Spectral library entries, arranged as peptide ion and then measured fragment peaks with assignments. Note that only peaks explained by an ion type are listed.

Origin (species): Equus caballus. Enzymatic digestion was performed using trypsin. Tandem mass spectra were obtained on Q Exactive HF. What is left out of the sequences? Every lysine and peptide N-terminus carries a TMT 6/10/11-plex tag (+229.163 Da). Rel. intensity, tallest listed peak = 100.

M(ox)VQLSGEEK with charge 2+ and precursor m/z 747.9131
230.1700 27 cleaved tag
358.2646 10 y1-H2O+
376.2753 11 y1+
377.2047 5 b1+
412.2752 7 b2-CH4SO+
476.2735 2 b2+
505.3177 8 y2+
540.3340 11 b3-CH4SO+
604.3308 3 b3+
634.3602 1 y3+
653.4183 4 b4-CH4SO+
691.3820 7 y4+
715.9157 100 p-CH4SO++
778.4136 11 y5+
797.4717 1 b6-CH4SO+
891.4981 7 y6+
926.5153 3 b7-CH4SO+
1002.5323 2 y7-NH3+
1019.5572 5 y7+
1055.5549 3 b8-CH4SO+
1118.6281 5 y8+
Confidence: 0.99

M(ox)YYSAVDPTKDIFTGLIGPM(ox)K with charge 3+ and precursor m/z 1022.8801
230.1700 100 cleaved tag
376.2753 41 y1+
377.2054 15 b1+
476.2701 11 b2-CH4SO+
540.2691 6 b2+
556.3652 30 y3-CH4SO+
613.3865 58 y4-CH4SO+
620.3627 8 y3+
639.3331 12 b3-CH4SO+
677.3848 23 y4+
703.3313 6 b3+
726.3660 8 b4-CH4SO+
726.4703 20 y5-CH4SO+
790.4693 8 y5+
797.4026 11 b5-CH4SO+
873.4441 11 b11++
896.4717 12 b6-CH4SO+
896.5750 14 y7-CH4SO+
960.5764 5 y7+
964.5840 71 y14-CH4SO++
996.5859 21 y14++
997.6221 7 y8-CH4SO+
1001.5533 28 p-CH4SO+++
1011.4979 81 b7-CH4SO+
1075.4954 26 b7+
1144.6935 11 y9-CH4SO+
1257.7766 9 y10-CH4SO+
1372.8019 9 y11-CH4SO+
Confidence: 0.99

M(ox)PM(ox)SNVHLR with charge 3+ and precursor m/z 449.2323
110.0716 80 immonium H
112.0872 13 immonium R-NH3
158.0922 24 y1-NH3+
175.1188 85 y1+
213.1345 14 y3++
230.1700 100 cleaved tag
288.2029 21 y2+
377.2054 55 b1+
408.2359 9 y3-NH3+
425.2613 42 y3+
524.3307 16 y4+
638.3719 11 y5+
725.4055 17 y6+
Confidence: 0.99

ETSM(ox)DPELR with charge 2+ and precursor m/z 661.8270
158.0922 7 y1-NH3+
175.1189 32 y1+
230.1701 52 cleaved tag
271.1760 6 y2-NH3+
288.2026 41 y2+
331.2170 10 a1+
359.2127 14 b1+
460.2596 4 b2+
497.2710 5 y4-NH3+
514.2975 100 y4+
519.2966 5 a3+
547.2919 5 b3+
629.8262 40 p-CH4SO++
745.3558 68 b5-CH4SO+
809.3550 10 b5+
971.4517 7 b7-CH4SO+
Confidence: 0.99